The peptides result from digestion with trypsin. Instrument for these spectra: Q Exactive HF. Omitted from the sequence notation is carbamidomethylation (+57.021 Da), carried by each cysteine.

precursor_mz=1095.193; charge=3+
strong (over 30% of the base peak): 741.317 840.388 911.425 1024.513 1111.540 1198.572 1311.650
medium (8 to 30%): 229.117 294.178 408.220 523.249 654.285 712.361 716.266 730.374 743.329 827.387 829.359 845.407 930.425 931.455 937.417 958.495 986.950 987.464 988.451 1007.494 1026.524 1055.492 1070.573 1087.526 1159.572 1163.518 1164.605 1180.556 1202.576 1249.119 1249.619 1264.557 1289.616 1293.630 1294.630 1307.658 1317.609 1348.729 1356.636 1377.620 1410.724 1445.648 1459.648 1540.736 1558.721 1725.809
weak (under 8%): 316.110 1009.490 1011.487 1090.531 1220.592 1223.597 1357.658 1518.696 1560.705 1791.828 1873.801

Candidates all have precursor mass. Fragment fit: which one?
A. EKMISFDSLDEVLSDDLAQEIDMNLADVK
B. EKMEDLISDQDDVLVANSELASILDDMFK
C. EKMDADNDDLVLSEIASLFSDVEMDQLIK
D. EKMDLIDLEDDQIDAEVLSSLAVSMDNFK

EKMDLIDLEDDQIDAEVLSSLAVSMDNFK, labeled D.

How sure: very strong, 99%
Identified fragments:
ion	m/z
y2	294.178
y3	408.220
y4	523.249
y5	654.285
y6	741.317
y7	840.388
y8	911.425
y9	1024.513
y10	1111.540
y11	1198.572
y12	1311.650
y13	1410.724
y16	1725.809
y21++	1163.518
b6	730.374
b7	845.407
b8	958.495
b9	1087.526
b10	1202.576
b11	1317.609
b12	1445.648
b13	1558.721
b16	1873.801
b16++	937.417
b17++	986.950
y9-NH3	1007.494
y11-H2O	1180.556
y12-H2O	1293.630
y12-NH3	1294.630
b6-H2O	712.361
b7-H2O	827.387
b13-H2O	1540.736
b28-NH3++	1560.705
internal-DL	229.117
internal-DAE	316.110